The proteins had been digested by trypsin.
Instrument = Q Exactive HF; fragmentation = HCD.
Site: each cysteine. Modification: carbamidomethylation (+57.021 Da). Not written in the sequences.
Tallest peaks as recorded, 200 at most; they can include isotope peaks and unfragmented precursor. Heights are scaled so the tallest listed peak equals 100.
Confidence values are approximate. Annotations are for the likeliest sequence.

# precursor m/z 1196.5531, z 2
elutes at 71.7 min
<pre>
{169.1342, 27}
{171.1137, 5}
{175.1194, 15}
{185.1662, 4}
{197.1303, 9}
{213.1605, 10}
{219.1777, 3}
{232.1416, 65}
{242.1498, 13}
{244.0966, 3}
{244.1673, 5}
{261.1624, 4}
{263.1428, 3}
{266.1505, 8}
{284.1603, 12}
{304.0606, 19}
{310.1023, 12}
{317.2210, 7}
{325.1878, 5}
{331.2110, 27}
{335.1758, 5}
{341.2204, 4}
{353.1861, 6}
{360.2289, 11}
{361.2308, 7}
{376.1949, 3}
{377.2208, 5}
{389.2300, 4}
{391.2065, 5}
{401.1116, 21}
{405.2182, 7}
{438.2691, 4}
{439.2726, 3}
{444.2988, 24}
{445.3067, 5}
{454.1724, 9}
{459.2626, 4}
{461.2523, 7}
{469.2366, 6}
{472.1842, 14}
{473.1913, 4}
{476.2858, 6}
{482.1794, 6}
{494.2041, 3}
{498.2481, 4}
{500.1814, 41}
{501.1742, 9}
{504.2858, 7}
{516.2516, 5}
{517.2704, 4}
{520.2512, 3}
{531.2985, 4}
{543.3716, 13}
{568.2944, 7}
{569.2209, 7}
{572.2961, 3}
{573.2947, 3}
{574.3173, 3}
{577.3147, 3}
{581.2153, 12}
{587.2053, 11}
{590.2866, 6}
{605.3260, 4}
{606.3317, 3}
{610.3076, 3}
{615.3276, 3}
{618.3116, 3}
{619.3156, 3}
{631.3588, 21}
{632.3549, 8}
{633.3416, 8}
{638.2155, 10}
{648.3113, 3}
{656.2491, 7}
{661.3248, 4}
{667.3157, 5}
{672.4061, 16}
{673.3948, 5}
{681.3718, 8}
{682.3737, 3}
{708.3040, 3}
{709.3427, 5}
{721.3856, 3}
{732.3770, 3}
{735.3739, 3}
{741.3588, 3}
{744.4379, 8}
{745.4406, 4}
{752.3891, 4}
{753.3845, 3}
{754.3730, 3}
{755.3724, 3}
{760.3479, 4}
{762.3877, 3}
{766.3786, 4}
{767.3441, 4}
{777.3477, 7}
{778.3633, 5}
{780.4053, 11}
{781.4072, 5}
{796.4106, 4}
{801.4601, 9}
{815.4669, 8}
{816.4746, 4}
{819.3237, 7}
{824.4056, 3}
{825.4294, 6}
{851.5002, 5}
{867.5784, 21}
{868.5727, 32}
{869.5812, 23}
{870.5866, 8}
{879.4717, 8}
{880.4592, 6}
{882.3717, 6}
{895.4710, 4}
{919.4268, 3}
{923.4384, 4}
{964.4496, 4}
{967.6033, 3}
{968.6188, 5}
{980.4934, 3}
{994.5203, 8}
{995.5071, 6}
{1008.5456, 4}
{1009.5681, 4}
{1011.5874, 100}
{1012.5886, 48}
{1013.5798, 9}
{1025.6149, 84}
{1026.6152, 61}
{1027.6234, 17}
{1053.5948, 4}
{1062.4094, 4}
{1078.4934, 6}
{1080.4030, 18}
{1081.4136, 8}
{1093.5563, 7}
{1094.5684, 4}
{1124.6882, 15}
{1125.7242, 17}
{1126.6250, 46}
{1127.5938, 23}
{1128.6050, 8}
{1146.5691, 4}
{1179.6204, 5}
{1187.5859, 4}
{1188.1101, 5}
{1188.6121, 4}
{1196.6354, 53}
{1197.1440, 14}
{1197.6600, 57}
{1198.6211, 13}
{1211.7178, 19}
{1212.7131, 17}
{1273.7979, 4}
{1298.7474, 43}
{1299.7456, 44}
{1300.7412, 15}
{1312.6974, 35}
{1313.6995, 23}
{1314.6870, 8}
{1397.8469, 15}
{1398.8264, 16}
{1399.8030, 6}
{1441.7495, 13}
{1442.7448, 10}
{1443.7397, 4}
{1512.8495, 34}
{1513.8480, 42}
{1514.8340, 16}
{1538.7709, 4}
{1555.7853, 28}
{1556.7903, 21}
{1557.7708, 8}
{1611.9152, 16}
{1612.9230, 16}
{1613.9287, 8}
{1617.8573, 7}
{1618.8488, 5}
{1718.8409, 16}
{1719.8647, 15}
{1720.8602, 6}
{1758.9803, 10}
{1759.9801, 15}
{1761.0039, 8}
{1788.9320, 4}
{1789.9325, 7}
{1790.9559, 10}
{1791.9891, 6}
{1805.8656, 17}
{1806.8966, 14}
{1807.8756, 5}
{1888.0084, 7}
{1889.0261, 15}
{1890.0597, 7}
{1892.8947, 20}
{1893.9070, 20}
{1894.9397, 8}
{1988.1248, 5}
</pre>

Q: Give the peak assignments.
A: y1 at 175.12, y2 at 232.14, internal PVS-H2O at 266.15, internal PVS at 284.16, b2 at 304.06, y3 at 331.21, b3 at 401.11, y4 at 444.30, y4+i at 445.31, b4-H2O at 482.18, b4 at 500.18, y5 at 543.37, b5 at 587.21, b6-H2O at 656.25, y6 at 672.41, y12^2 at 721.39, y7 at 801.46, y9 at 1011.59, y9+i at 1012.59, b9 at 1080.40, b9+i at 1081.41, y10 at 1126.63, y11 at 1312.70, y11+i at 1313.70, y12 at 1441.75, y12+i at 1442.74, y12+2i at 1443.74, y13-NH3 at 1538.77, y13 at 1555.79, y13+i at 1556.79, y14 at 1718.84, y15 at 1805.87, y16 at 1892.89, y16+i at 1893.91

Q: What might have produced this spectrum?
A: [+27.9949]-DCPVSSYNEWDPLEEVIVGR, 90%

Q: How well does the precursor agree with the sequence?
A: The error is +9.5 ppm relative to the theoretical m/z of 1196.5417.

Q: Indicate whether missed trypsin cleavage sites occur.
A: Missed cleavages: none.

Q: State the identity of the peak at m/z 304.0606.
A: m/z 304.0606 = b2; the first 2 residues (DC), charge 1+.

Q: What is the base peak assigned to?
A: m/z 1011.5874 is assigned as y9, that is, the last 9 residues (PLEEVIVGR), charge 1+.